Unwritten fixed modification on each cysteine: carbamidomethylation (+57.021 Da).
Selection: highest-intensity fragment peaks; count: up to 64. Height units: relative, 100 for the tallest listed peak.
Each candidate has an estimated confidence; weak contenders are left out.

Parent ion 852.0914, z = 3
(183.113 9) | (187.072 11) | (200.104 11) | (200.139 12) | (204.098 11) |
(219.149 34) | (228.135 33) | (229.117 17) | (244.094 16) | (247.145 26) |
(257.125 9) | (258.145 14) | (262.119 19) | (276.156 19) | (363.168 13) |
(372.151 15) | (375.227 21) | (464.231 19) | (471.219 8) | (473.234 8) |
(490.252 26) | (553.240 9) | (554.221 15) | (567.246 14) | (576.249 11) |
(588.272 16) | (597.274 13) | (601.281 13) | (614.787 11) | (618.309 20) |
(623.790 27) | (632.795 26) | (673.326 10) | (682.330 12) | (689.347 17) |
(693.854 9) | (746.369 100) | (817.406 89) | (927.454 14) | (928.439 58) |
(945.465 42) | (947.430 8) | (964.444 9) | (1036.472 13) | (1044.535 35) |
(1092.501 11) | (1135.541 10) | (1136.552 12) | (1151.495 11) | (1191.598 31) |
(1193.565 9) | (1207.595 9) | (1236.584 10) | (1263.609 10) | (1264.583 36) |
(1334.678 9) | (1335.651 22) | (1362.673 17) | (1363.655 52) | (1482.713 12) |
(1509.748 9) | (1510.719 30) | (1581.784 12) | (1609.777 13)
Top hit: LN[+0.9840]SFTERDQTAVFVQAGAQDVEK (90%)
Mods: deamidation on N2 | Chemical formula: C110H172N30O40 | Monoisotopic mass: 2553.2347 Da | Precursor mass error: +6.9 ppm | Intensity explained: 79% | Cleavages seen: 15 of 22 | Protein: Cytochrome b-c1 complex subunit 1, mitochondrial (ucr-1, P98080) | Species: Caenorhabditis elegans | Neutral mass: 2553.252 Da | Order taken from the database: L1-N2, S3-D8, E22-K23
Fragment assignments: 200.104 -> int QA, 200.139 -> int VQ-CO, 219.149 -> int VF-CO, 228.135 -> int VQ, 229.117 -> b2+, 244.094 -> int DQ, 247.145 -> int VF, 257.125 -> int QAG, 258.145 -> y2-H2O+, 276.156 -> y2+, 372.151 -> int GAQD, 375.227 -> y3+, 464.231 -> y9-H2O++, 473.234 -> y9++, 490.252 -> y4+, 588.272 -> b10-H2O++, 597.274 -> b10++, 601.281 -> y5-NH3+, 618.309 -> y5+, 623.790 -> b11-H2O++, 632.795 -> b11++, 673.326 -> b12-H2O++, 682.330 -> b12++, 689.347 -> y6+, 746.369 -> y7+, 817.406 -> y8+, 927.454 -> y9-H2O+, 928.439 -> y9-NH3+, 945.465 -> y9+, 964.444 -> b8+, 1044.535 -> y10+, 1092.501 -> b9+, 1191.598 -> y11+, 1236.584 -> a11+, 1264.583 -> b11+, 1335.651 -> a12+, 1363.655 -> b12+, 1510.719 -> b13+, 1581.784 -> a14+, 1609.777 -> b14+

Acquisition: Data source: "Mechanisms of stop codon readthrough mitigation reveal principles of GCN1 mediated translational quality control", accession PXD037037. Species listed for the study: Caenorhabditis elegans and Homo sapiens. The enzyme used for digestion was trypsin. How were the spectra acquired? On Q Exactive HF, using HCD.